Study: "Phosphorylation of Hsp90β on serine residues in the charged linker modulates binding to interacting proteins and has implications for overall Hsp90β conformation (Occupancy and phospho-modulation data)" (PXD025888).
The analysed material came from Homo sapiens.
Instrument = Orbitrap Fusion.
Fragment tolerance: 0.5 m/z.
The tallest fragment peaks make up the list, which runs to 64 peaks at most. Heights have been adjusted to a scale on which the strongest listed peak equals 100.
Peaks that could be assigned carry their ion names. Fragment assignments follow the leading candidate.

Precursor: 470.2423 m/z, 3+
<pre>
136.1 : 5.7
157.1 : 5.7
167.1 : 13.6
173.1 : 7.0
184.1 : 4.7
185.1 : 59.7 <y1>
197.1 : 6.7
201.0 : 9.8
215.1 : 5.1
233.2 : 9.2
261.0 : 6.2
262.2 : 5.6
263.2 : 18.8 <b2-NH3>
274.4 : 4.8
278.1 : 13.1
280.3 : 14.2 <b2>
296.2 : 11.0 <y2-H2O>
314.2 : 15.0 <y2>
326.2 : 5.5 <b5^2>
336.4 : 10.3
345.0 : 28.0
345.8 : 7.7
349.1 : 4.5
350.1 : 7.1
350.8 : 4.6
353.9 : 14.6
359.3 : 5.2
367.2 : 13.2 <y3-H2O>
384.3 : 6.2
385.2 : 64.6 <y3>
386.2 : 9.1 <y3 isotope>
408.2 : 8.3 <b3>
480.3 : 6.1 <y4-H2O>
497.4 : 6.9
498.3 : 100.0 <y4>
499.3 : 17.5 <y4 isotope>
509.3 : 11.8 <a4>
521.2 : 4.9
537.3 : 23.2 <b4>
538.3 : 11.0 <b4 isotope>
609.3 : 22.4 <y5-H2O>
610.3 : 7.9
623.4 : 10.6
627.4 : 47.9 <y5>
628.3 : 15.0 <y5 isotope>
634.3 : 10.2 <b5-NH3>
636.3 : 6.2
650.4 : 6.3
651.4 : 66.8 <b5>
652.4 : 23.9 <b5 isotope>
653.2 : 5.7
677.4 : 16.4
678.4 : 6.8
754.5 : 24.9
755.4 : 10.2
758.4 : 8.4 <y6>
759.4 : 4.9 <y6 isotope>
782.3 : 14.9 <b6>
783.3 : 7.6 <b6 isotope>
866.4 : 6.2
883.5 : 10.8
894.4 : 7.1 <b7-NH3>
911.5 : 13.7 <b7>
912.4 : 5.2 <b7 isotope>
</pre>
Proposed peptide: LR[Label:13C(6)15N(4)]QENMELAER[Label:13C(6)15N(4)] - high, 99%
Modified residues: a heavy SILAC label on R2 and a heavy SILAC label on R11; Chemical formula: C44[13C]12H97N11[15N]8O20S; Calculated mass: 1407.7043 Da; Mass error: +0.5 ppm; Bonds covered: 9 of 10; Protein: Alpha-taxilin (TXLNA, P40222); Position in protein: 298-308; Order not shown by the fragments: L1-R2